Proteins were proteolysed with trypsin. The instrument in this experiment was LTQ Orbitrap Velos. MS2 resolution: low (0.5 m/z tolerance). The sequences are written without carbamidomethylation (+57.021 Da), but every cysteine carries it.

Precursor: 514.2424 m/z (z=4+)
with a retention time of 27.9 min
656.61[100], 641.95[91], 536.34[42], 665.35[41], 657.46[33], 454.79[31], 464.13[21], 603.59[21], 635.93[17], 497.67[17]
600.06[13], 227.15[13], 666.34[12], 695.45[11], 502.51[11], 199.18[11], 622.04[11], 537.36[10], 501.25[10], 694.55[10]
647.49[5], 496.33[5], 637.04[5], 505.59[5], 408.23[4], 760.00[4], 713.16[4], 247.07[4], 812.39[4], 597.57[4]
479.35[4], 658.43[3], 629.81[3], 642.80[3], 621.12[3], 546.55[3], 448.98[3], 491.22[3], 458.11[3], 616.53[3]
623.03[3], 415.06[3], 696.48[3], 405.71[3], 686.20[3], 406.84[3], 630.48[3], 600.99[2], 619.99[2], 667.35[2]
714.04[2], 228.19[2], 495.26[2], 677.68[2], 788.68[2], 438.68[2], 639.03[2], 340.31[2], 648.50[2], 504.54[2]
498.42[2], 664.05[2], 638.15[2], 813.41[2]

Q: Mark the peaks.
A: 641.95 [y16(3+)]; 536.34 [y5]; 665.35 [y6]; 464.13 [b11(3+)]; 603.59 [y15(3+)]; 600.06 [y10(2+)]; 666.34 [y6 iso1]; 695.45 [b11(2+)]; 622.04 [b10(2+)]; 537.36 [y5 iso1]; 408.23 [y3]; 247.07 [b2]; 812.39 [y7]; 479.35 [y4]; 813.41 [y7 iso1]

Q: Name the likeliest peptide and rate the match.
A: MDSQEHKICLFEGANFK, 99%

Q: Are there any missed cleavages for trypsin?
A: 1 missed: after K7.

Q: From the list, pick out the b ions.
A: b2, b10 and b11.